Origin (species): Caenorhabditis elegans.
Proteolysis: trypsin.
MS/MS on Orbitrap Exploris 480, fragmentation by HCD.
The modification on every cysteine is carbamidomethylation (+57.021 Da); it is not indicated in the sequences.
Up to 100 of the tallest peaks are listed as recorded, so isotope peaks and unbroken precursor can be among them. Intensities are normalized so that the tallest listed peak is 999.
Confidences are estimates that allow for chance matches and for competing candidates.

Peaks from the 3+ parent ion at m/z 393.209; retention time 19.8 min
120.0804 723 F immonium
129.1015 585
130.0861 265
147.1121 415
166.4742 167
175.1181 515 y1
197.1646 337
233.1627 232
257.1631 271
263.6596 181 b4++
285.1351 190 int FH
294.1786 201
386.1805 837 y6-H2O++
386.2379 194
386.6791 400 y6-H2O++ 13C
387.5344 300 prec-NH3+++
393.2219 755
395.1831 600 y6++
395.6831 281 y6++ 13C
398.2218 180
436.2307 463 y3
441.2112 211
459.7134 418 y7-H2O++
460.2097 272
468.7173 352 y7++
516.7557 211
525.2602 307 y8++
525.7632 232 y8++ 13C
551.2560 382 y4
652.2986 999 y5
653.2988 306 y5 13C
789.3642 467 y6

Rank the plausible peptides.
KLFHTDNFR - 0.99

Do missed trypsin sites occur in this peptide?
Cleavage did not occur after K1; the total is 1.